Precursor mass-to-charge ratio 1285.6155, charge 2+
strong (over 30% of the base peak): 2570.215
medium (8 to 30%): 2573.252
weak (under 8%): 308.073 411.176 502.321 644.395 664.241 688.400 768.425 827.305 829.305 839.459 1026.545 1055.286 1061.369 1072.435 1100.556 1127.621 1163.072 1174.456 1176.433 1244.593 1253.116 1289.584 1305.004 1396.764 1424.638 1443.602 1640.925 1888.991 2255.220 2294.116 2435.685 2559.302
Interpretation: M(ox)C(cam)LDQYSM(ox)LPATPWGVWEIIK
Match confidence: 90%
Mods: oxidation on M1, carbamidomethylation on C2 and oxidation on M8; Elemental formula: C117H176N26O33S3; Share of listed intensity explained: 70%; Source protein: Bifunctional methylenetetrahydrofolate dehydrogenase/cyclohydrolase, mitochondrial (Mthfd2, P18155); Position in protein: 165-185
Assigned peaks: b2 at 308.073 | y4 at 502.321 | b5 at 664.241 | y5 at 688.400 | b6 at 827.305 | b8 at 1061.369 | y9 at 1127.621 | b9 at 1174.456 | y12 at 1396.764 | b12 at 1443.602 | precursor at 2570.215

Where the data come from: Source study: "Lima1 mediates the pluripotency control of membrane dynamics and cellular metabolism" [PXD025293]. The sample derives from Mus musculus. Experimental condition: treatment: proximity-dependent biotinylation of Lima1 interactors; extract: anti-biotin antibody enrichment of biotinylated peptides. The digest was prepared with trypsin. Note that the instrument was timsTOF Pro. Fragment m/z values are singly charged equivalents where a charge could be assigned, and as recorded otherwise.